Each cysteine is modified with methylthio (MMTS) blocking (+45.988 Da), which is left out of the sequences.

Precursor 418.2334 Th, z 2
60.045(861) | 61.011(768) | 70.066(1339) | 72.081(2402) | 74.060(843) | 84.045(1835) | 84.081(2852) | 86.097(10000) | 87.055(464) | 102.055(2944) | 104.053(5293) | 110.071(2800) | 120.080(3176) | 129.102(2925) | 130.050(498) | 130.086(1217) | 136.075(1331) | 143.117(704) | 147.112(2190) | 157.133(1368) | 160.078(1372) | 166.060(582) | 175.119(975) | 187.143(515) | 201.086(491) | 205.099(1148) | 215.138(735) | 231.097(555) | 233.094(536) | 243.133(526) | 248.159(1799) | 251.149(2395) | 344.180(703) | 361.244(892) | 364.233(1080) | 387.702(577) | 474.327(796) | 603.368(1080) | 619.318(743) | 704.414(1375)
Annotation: 74.060 [immonium T], 84.045 [immonium E-H2O], 84.081 [immonium K-NH3], 86.097 [immonium L/I], 102.055 [immonium E], 104.053 [immonium M], 129.102 [y1-H2O+], 130.086 [y1-NH3+], 147.112 [y1+], 187.143 [int(IT-CO)], 205.099 [a2+], 215.138 [int(IT)], 231.097 [int(TE)], 233.094 [b2+], 243.133 [int(EI)], 248.159 [y2+], 344.180 [int(TEI)], 361.244 [y3+], 474.327 [y4+], 603.368 [y5+], 704.414 [y6+]
Peptide call: MTEIITK
Confidence: confident
Mods: none | Chemical formula: C36H66N8O12S | Error: +0.2 ppm | Explained intensity: 63% | Cleavages seen: 6 of 6 | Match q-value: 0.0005 | Precursor neutral mass: 834.452 Da | Residues whose order the peaks leave open: none

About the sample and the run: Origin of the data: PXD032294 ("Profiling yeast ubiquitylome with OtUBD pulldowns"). The sample originates from Saccharomyces cerevisiae. Conditions of this sample: material: whole cell lysate, affinity pulldown eluate; medium: YPD; time: mid-exponential phase. Proteins were proteolysed with trypsin. Data acquired on Q Exactive.